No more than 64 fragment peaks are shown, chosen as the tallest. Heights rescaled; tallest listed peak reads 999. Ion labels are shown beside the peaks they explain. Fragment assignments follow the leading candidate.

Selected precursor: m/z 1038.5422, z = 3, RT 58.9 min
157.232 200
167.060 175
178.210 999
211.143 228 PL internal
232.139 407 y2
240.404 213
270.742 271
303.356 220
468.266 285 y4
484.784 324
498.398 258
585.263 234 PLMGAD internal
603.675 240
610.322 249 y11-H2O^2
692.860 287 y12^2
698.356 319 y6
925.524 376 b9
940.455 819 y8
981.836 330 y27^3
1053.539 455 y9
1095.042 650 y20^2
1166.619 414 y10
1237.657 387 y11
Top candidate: VAPSITEKVPLMGADGYFALINQTEHVGR
Reliability: probable
Mods: none | Intensity explained: 65% | Backbone bonds with an ion: 10 of 28

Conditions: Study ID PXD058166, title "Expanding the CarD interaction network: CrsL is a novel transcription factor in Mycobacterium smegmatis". In terms of species, the sample is from Mycolicibacterium smegmatis. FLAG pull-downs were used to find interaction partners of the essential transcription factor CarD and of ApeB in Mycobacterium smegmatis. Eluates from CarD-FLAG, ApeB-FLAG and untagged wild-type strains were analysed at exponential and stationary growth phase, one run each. Experimental condition: material: cells; genotype: ApeB-FLAG; treatment: anhydrotetracycline induction; dose: 10 ng/mL anhydrotetracycline; time: stationary phase (24 h); medium: Middlebrook 7H9 with 0.2% glycerol and 0.05% Tween 80; extract: anti-FLAG immunoprecipitation eluate. Proteins were cut into peptides with trypsin. The fragmentation method was HCD, and the measurements were made on Orbitrap Fusion Lumos.